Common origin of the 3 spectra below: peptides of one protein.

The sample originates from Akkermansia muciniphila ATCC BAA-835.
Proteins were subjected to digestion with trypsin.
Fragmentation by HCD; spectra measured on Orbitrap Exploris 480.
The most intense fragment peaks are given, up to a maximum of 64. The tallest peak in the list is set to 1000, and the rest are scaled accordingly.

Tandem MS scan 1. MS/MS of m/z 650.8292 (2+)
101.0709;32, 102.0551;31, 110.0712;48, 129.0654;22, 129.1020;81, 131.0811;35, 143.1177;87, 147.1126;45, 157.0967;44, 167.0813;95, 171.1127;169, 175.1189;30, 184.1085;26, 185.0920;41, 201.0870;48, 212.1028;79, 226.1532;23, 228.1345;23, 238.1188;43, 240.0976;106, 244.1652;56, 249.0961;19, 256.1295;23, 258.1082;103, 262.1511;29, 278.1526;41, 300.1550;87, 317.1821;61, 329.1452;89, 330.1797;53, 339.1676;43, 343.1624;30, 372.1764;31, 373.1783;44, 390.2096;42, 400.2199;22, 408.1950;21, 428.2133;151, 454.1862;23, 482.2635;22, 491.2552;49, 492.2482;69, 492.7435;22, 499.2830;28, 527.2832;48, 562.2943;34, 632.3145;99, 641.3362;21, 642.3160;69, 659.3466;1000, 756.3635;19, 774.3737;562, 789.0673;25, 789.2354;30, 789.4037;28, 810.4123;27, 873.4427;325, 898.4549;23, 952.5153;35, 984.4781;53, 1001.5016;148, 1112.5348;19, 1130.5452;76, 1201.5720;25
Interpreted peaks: 101.07 Imm-Q, 102.06 Imm-E, 143.12 a2, 171.11 b2, 175.12 y1, 201.09 int. AE, 228.13 int. QV, 240.10 int. EQ-18, 258.11 int. EQ, 262.15 y2, 300.16 b3, 329.15 int. AEQ, 330.18 y6(2+), 343.16 int. QVD, 390.21 y3, 400.22 a4, 428.21 b4, 491.26 y4, 492.25 y9-18(2+), 492.74 y9-17(2+), 527.28 b5, 562.29 y5, 641.34 y6-18, 659.35 y6, 756.36 y7-18, 774.37 y7, 873.44 y8, 984.48 y9-17, 1001.50 y9, 1112.53 y10-18, 1130.55 y10, 1201.57 y11
Potential peptides:
* VAEQVDPATQSR 0.99

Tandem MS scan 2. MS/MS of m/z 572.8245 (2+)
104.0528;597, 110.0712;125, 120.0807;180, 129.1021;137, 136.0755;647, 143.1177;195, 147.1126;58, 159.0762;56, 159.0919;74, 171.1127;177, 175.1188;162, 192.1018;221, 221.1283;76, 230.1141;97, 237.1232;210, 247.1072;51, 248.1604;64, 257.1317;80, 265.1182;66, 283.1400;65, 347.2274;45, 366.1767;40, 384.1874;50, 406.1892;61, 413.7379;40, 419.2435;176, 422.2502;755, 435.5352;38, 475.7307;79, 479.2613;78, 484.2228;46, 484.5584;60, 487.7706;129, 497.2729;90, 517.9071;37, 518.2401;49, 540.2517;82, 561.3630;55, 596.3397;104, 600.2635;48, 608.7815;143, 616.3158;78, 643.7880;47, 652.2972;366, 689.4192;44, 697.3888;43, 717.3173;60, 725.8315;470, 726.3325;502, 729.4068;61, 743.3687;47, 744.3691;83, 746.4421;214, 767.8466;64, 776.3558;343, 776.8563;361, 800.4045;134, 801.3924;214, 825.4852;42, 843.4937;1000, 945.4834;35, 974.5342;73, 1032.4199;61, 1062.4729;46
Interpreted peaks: 104.05 Imm-M, 129.10 y1-18, 143.12 a2, 147.11 y1, 171.11 b2, 248.16 y2, 283.14 int. PGQ, 347.23 y3, 384.19 int. PGQT, 413.74 y8-17(2+), 422.25 y8(2+), 479.26 y9-17(2+), 487.77 y9(2+), 497.27 int. PGQTI, 561.36 y5, 596.34 int. PGQTIV, 689.42 y6, 729.41 y7-17, 746.44 y7, 825.49 y8-18, 843.49 y8, 974.53 y9
Potential peptides:
* GLMPGQTIVTK 0.99

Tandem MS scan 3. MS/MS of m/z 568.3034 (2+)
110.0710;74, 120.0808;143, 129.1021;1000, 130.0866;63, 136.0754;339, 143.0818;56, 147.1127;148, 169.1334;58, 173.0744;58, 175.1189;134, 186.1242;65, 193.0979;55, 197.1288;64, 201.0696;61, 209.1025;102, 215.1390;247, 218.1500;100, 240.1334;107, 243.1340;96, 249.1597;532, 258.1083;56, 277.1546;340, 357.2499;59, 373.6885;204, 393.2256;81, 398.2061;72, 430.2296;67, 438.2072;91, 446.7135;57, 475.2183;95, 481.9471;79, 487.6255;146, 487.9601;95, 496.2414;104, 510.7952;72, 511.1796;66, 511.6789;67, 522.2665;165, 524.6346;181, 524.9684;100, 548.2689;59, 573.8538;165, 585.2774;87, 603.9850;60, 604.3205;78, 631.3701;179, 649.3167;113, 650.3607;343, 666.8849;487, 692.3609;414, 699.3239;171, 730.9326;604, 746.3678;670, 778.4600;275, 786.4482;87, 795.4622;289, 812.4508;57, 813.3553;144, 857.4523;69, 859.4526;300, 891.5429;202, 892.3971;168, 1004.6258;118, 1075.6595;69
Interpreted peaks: 129.10 y1-18, 130.09 y1-17, 136.08 Imm-Y, 147.11 y1, 249.16 a2, 258.11 int. GEA, 277.15 b2, 373.69 y8(2+), 430.23 y9(2+), 548.27 y6, 649.32 y7, 746.37 y8, 859.45 y9
Potential peptides:
* YILPTGEAGSK 0.99
Further peaks fit a co-eluting peptide: IEKADAALLKKEFAR/3 at m/z 568.33, with 175.12 y1, 243.13 b2, 393.23 y3, 522.27 y4, 650.36 y5, 778.46 y6, 812.45 b8, 891.54 y7, 1004.63 y8, 1075.66 y9

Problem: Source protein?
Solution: Membrane-fusion protein-like protein (Amuc_1060, B2UR01).

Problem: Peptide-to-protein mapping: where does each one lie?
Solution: VAEQVDPATQSR (341-352), GLMPGQTIVTK (430-440), YILPTGEAGSK (447-457).

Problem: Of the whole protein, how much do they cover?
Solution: That is 34 of 474 residues, so 7%.